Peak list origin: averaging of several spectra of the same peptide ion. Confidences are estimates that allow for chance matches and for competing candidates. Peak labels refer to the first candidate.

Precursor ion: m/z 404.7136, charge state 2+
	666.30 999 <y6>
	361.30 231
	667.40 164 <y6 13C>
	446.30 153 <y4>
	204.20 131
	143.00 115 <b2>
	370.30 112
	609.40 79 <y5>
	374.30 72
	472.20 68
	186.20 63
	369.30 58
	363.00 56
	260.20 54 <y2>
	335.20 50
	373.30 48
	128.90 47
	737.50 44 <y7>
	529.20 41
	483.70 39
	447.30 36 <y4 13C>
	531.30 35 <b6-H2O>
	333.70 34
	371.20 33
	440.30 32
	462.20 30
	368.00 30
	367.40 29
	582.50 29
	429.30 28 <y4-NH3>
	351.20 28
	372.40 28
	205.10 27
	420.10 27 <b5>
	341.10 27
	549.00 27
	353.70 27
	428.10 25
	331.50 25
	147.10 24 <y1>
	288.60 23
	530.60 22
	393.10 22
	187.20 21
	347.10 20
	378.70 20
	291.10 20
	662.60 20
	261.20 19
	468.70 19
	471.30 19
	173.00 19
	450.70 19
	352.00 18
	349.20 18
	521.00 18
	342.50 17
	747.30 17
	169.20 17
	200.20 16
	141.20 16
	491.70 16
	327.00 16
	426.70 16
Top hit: AAGYGELK (confidence 99%)
Bonds covered: 7 of 7; Protein match: Exosome complex component rrp40 (rrp40, O13903); Species: Schizosaccharomyces pombe

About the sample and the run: The origin of the sample is Schizosaccharomyces pombe. Precursor fragmentation: CID. Fragment masses are of low resolution, good to about 0.5 m/z.